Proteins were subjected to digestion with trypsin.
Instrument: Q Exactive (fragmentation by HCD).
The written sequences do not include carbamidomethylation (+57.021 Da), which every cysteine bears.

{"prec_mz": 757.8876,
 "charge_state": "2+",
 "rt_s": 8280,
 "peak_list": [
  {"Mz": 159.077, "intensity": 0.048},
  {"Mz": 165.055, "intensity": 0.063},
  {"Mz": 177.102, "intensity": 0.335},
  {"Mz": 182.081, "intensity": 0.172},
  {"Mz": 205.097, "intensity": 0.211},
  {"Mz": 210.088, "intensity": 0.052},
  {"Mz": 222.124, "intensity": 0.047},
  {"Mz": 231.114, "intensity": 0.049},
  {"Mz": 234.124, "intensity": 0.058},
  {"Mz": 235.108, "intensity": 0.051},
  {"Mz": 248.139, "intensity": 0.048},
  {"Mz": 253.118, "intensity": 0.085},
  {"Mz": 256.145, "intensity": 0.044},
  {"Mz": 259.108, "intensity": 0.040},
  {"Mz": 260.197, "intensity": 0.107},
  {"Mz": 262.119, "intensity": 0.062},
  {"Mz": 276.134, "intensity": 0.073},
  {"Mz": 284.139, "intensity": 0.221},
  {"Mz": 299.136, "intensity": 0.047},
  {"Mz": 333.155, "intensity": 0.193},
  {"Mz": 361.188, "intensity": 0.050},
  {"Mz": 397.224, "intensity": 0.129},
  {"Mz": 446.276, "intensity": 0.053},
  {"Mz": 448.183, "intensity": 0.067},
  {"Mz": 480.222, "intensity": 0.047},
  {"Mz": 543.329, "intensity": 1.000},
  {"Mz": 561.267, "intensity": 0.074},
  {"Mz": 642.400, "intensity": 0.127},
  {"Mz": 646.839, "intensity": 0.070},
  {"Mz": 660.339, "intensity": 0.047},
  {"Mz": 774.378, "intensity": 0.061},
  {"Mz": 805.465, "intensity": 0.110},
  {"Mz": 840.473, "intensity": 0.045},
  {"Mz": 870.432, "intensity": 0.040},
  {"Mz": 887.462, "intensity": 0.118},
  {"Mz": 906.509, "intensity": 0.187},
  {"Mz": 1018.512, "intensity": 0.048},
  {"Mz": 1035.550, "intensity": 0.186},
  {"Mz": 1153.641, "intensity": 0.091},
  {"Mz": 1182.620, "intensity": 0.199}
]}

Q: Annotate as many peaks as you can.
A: 543.329 [y4], 177.102 [a2], 284.139 [int(PW)], 205.097 [b2], 1182.620 [y9], 333.155 [b3], 906.509 [y7], 1035.550 [y8], 397.224 [int(PWI)], 642.400 [y5], 805.465 [y6], 260.197 [y2], 276.134 [int(FQ)], 646.839 [y10-H2O++], 446.276 [y3], 248.139 [int(FQ-CO)], 480.222 [b4], 256.145 [int(PW-CO)]

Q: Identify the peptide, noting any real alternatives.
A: GFQFETYVPWIK (confidence 0.99)

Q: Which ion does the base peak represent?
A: m/z: 543.329 | Ion: y4 | Description: the last 4 residues (PWIK), charge 1+

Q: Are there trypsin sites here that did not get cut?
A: None present.

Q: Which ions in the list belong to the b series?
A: b2, b3 and b4.

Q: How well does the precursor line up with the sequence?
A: Calculated m/z: 757.8876; error: +0.1 ppm.